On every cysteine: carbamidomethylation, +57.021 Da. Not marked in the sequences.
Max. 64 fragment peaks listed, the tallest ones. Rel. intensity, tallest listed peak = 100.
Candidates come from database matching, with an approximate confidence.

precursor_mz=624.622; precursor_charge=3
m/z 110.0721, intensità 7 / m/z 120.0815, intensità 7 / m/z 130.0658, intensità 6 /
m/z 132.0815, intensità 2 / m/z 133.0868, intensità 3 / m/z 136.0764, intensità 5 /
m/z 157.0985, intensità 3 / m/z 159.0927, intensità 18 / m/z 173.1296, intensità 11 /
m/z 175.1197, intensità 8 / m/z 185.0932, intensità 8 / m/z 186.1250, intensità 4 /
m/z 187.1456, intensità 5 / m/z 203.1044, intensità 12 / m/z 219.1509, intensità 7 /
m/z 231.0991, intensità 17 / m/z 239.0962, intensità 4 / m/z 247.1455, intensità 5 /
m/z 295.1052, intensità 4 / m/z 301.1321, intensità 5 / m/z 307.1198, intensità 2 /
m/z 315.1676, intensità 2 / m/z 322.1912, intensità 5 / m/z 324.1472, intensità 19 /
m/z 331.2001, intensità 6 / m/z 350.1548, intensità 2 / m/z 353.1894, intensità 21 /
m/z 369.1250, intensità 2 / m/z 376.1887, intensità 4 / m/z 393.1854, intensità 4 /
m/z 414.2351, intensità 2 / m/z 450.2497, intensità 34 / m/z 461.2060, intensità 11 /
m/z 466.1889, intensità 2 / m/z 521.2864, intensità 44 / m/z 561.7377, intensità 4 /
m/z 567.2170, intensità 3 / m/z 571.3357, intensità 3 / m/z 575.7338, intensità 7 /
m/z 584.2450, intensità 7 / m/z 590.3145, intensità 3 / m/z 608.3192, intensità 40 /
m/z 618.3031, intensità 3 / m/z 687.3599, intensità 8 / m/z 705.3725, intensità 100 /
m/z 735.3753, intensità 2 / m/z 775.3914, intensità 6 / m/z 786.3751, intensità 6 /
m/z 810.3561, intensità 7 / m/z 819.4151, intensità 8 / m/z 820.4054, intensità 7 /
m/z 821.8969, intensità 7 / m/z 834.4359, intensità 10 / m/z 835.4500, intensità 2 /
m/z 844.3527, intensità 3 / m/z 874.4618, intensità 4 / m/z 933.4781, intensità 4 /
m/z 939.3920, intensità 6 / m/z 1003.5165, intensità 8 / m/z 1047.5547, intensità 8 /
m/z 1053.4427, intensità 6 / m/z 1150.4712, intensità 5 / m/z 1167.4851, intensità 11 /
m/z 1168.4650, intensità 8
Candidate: WHHYWENNPSAGAFR 0.99
Mods: none | Elemental formula: C87H110N26O22 | Theoretical neutral mass: 1870.8288 Da | Intensity explained: 66% | Cleavages seen: 11 of 14 | From protein: CMP-N-acetylneuraminate-beta-galactosamide-alpha-2,3-sialyltransferase 1 (ST3GAL1, Q11201) | Protein positions: 297-311
Labelled peaks:
110.0721,imm. H
120.0815,imm. F
136.0764,imm. Y
157.0985,internal PS-CO
159.0927,imm. W
175.1197,y1
185.0932,internal PS
301.1321,internal HY
322.1912,y2
324.1472,b2
350.1548,internal YW
353.1894,y7++
450.2497,y4
461.2060,b3
521.2864,y5
575.7338,b8-NH3++
584.2450,b8++
590.3145,y6-H2O
608.3192,y6
687.3599,y7-H2O
705.3725,y7
810.3561,b5
819.4151,y8
939.3920,b6
1053.4427,b7
1167.4851,b8

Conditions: The origin of the sample is Homo sapiens. Fragmentation type: HCD.